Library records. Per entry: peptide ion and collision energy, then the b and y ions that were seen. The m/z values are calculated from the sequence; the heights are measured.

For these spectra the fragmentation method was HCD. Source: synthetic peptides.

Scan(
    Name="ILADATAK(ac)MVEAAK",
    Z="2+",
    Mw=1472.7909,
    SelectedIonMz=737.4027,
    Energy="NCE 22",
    ions={147.11: (15, "y1"), 218.15: (5, "y2"), 227.18: (59, "b2"), 289.19: (7, "y3"), 298.21: (18, "b3"), 413.24: (18, "b4"), 418.23: (19, "y4"), 484.28: (17, "b5"), 517.30: (11, "y5"), 585.32: (14, "b6"), 624.32: (45, "y12++"), 648.34: (26, "y6"), 656.36: (6, "b7"), 680.86: (22, "y13++"), 818.44: (41, "y7"), 826.47: (6, "b8"), 889.48: (39, "y8"), 957.51: (6, "b9"), 990.53: (55, "y9"), 1056.58: (12, "b10"), 1061.57: (28, "y10"), 1176.59: (39, "y11"), 1185.62: (18, "b11"), 1247.63: (100, "y12"), 1327.69: (6, "b13")}
)

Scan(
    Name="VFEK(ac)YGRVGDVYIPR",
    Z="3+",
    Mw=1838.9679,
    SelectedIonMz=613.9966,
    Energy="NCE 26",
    ions={247.14: (10, "b2"), 272.17: (1, "y2"), 376.19: (1, "b3"), 385.26: (1, "y3"), 461.74: (2, "b7++"), 546.29: (1, "b4"), 548.32: (5, "y4"), 566.32: (16, "y10++"), 597.30: (2, "b10++"), 647.39: (6, "y5"), 647.85: (36, "y11++"), 732.90: (37, "y12++"), 762.41: (1, "y6"), 797.42: (100, "y13++"), 819.44: (3, "y7"), 870.96: (34, "y14++")}
)

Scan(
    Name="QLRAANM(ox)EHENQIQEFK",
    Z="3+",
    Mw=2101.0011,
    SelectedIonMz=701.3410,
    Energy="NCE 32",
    ions={147.11: (47, "y1"), 294.18: (93, "y2"), 423.22: (20, "y3"), 534.26: (33, "b9++"), 551.28: (20, "y4"), 586.79: (33, "y9++"), 598.78: (27, "b10++"), 651.31: (13, "y10++"), 654.37: (13, "b6"), 655.80: (27, "b11++"), 719.83: (100, "b12++"), 776.37: (60, "b13++"), 792.43: (7, "y6"), 840.40: (40, "b14++"), 904.92: (60, "b15++"), 906.47: (40, "y7"), 930.45: (27, "b8"), 978.46: (13, "b16++"), 1035.51: (33, "y8"), 1172.57: (13, "y9")}
)

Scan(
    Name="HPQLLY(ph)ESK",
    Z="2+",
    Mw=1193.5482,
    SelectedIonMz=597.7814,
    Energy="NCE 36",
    ions={147.11: (48, "y1"), 234.14: (76, "y2"), 235.12: (100, "b2"), 363.19: (15, "y3"), 476.26: (7, "b4"), 529.25: (34, "y8++"), 589.35: (8, "b5"), 606.22: (49, "y4"), 719.30: (40, "y5"), 832.39: (73, "y6"), 961.42: (9, "b7"), 1048.45: (7, "b8"), 1057.50: (46, "y8")}
)

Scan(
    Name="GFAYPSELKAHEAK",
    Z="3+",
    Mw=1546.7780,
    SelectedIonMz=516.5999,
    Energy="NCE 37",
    ions={147.11: (16, "y1"), 205.10: (74, "b2"), 218.15: (25, "y2"), 276.13: (22, "b3"), 342.20: (1, "y6++"), 347.19: (7, "y3"), 398.74: (3, "y7++"), 463.26: (2, "y8++"), 484.25: (19, "y4"), 506.77: (17, "y9++"), 555.29: (100, "y5"), 636.83: (10, "y11++"), 672.35: (1, "y12++"), 683.38: (22, "y6"), 796.47: (16, "y7"), 925.51: (11, "y8"), 1012.54: (27, "y9"), 1109.59: (20, "y10")}
)